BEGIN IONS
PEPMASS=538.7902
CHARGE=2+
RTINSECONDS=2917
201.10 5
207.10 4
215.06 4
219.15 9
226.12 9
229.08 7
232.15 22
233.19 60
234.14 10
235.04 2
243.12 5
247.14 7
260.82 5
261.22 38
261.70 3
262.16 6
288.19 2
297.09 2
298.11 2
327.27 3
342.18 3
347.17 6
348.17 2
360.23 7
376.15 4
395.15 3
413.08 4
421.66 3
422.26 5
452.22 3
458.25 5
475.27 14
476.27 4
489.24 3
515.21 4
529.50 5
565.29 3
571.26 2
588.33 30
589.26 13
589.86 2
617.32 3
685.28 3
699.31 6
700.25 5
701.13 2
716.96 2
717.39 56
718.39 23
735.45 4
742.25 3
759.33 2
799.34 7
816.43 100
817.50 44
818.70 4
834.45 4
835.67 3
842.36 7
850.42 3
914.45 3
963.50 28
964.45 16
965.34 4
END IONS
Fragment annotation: 232.15: y2 | 347.17: y3 | 475.27: y4 | 588.33: y5 | 717.39: y6 | 816.43: y7 | 963.50: y8 | 261.22: b2 | 360.23: b3 | 489.24: b4 | 458.25: y4-NH3 | 571.26: y5-NH3 | 699.31: y6-H2O | 243.12: b2-H2O | 342.18: b3-H2O | 233.19: a2 | 476.27: y4 isotope | 589.26: y5 isotope | 718.39: y6 isotope | 817.50: y7 isotope | 964.45: y8 isotope
Proposed sequence: IFVELQDGR
Match confidence: almost certain
Mods: none | Monoisotopic mass: 1075.5662 Da | Precursor error: -0.3 ppm | Matched intensity: 73% | Backbone bonds with an ion: 7 of 8 | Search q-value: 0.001

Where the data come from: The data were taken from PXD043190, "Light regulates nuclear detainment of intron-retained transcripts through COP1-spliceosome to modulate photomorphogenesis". The sample comes from Arabidopsis thaliana. Experimental condition: genotype: DCS6 overexpression (YFP tag); treatment: immunoprecipitation bait DCS6 (YFP tag). Cleavage enzyme: trypsin. Note that the data were acquired on Orbitrap Fusion with HCD fragmentation. Low-resolution MS/MS; allow 0.5 m/z on fragment masses.